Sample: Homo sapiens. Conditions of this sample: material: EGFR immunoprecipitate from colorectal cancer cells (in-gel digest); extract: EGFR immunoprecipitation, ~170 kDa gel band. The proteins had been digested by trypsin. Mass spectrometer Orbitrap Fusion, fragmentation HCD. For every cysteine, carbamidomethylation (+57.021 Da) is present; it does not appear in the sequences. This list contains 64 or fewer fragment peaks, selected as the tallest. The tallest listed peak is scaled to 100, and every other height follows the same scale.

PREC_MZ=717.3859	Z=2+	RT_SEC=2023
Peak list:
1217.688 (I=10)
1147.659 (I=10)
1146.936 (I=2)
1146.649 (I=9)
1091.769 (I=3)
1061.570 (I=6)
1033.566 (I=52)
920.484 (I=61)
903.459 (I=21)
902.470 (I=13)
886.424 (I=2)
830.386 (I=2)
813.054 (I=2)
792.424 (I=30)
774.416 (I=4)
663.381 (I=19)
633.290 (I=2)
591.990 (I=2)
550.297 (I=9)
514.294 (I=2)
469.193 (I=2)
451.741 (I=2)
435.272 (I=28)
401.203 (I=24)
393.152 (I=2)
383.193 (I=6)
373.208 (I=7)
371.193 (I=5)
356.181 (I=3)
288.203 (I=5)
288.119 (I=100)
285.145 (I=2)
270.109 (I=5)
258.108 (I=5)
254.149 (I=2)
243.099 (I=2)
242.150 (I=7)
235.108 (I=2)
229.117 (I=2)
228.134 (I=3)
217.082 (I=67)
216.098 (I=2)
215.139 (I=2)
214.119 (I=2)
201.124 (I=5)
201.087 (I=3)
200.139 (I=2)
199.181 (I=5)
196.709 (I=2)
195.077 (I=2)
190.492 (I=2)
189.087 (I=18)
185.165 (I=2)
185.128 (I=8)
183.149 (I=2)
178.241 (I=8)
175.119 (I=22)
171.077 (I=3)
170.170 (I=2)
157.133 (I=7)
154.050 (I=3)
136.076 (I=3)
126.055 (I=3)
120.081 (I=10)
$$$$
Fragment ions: 120.081 [Imm-F]; 157.133 [internal AL-CO]; 175.119 [y1]; 185.128 [internal AL]; 189.087 [a2]; 201.087 [internal EA]; 201.124 [internal ID-CO]; 217.082 [b2]; 229.117 [internal ID]; 242.150 [internal IQ]; 258.108 [internal QE]; 270.109 [b3-H2O]; 288.119 [b3]; 288.203 [y2]; 371.193 [internal IQE]; 373.208 [a4]; 383.193 [b4-H2O]; 401.203 [b4]; 435.272 [y3]; 451.741 [y7-H2O++]; 550.297 [y4]; 663.381 [y5]; 774.416 [y6-H2O]; 792.424 [y6]; 902.470 [y7-H2O]; 903.459 [y7-NH3]; 920.484 [y7]; 1033.566 [y8]; 1146.649 [y9]; 1147.659 [y9 13C]; 1217.688 [y10]
ID: SEALIQEIDFLR 99%
PTMs: none
Monoisotopic mass: 1432.7562 Da
Error: +0.7 ppm
Matched intensity: 87%
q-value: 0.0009
Neutral mass: 1432.757 Da
Specificity: one end was not made by the enzyme
Stretches of unproven order: S1-E2